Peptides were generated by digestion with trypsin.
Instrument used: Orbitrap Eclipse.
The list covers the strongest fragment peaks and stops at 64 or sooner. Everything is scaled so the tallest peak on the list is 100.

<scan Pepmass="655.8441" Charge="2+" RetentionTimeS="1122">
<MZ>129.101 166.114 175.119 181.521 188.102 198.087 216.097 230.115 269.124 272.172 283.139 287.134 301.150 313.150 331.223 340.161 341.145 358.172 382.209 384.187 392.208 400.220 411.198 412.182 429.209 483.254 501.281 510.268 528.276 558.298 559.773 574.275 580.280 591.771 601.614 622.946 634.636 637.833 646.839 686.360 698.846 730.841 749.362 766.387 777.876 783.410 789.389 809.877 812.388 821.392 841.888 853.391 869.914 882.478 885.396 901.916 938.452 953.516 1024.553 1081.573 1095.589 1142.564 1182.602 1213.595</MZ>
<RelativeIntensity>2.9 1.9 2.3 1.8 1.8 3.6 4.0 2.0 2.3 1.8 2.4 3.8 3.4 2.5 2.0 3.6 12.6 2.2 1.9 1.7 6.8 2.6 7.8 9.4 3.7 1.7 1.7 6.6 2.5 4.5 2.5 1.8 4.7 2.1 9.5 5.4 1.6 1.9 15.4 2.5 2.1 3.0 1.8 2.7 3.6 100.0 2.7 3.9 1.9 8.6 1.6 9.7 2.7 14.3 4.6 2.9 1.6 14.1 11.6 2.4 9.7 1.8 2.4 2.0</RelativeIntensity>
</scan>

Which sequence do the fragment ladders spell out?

The precursor has m/z 655.8441 and charge 2+, which gives a neutral mass of 1309.674 Da.

y series | from C-terminus | start H2O + H+ (19.018):
y1 175.119: +156.101 = R
y ion 501.281: +326.162 = a stretch of undetermined residues
y ion 558.298: +57.017 = G
y ion 686.360: +128.062 = Q
y ion 783.410: +97.050 = P
y ion 882.478: +99.068 = V
y ion 953.516: +71.038 = A
y ion 1024.553: +71.037 = A
y ion 1095.589: +71.036 = A
MH+ exceeds the last y ion by 215.09, corresponding to a gap (could be N + T, or Q + S, in either order)

Take a proton (1.007) as the start and read the b series from the N-terminus:
b2 216.097: +215.090 = a gap (could be N + T, or Q + S, in either order)
b3 287.134: +71.037 = A
b4 358.172: +71.038 = A
b5 429.209: +71.037 = A
b6 528.276: +99.067 = V

That gives {215.090}AAAVPQG{326.162}R; these steps do not settle the rest.

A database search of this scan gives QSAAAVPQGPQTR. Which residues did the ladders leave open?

The gap of 215.090 is QS, calculated 215.091.
The gap of 326.162 is PQT, calculated 326.159.
Peptide mass: 1309.674 Da (calculated).

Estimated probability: 99%
Labelled peaks:
| m/z | ion |
|---|---|
| 175.119 | y1 |
| 188.102 | a2 |
| 198.087 | b2-H2O |
| 216.097 | b2 |
| 230.115 | int(QT) |
| 269.124 | b3-H2O |
| 283.139 | int(PQG) |
| 287.134 | b3 |
| 301.150 | int(SAAA) |
| 340.161 | b4-H2O |
| 341.145 | b4-NH3 |
| 358.172 | b4 |
| 382.209 | int(VPQG) |
| 384.187 | int(GPQT) |
| 392.208 | y7^2+ |
| 411.198 | b5-H2O |
| 412.182 | b5-NH3 |
| 429.209 | b5 |
| 501.281 | y4 |
| 510.268 | b6-H2O |
| 528.276 | b6 |
| 558.298 | y5 |
| 646.839 | p-H2O^2+ |
| 686.360 | y6 |
| 766.387 | y7-NH3 |
| 783.410 | y7 |
| 882.478 | y8 |
| 953.516 | y9 |
| 1024.553 | y10 |
| 1095.589 | y11 |